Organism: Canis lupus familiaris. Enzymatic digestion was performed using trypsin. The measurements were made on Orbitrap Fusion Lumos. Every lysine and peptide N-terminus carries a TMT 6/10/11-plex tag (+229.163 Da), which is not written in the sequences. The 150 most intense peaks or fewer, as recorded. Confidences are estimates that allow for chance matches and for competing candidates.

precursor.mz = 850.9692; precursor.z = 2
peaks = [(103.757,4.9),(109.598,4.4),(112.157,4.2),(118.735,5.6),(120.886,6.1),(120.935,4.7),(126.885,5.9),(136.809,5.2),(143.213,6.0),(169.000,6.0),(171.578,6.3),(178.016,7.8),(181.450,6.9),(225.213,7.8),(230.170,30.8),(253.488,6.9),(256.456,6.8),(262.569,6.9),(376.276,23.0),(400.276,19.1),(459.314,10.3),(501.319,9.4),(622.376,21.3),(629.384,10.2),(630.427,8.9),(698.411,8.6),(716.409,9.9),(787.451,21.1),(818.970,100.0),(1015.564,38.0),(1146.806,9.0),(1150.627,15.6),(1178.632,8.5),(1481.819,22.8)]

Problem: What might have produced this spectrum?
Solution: GITQSALDYM[Oxidation]K
Reliability: confident, 99%

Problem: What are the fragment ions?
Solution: 230.170 (cleaved tag), 376.276 (y1+), 400.276 (b2+), 459.314 (y2-CH4SO+), 501.319 (b3+), 622.376 (y3-CH4SO+), 629.384 (b4+), 698.411 (b5-H2O+), 716.409 (b5+), 787.451 (b6+), 818.970 (p-CH4SO++), 1015.564 (b8+), 1150.627 (a9+), 1178.632 (b9+)

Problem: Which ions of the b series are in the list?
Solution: b2, b3, b4, b5, b6, b8 and b9.

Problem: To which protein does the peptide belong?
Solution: Aldehyde dehydrogenase 4 family member A1 (ALDH4A1, A0A8C0MUF2), residues 4684 to 4694; it is shared, with other genes numbering 1.

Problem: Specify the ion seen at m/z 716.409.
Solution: At m/z 716.409 the ion is b5+, which denotes the first 5 residues (GITQS), charge 1+.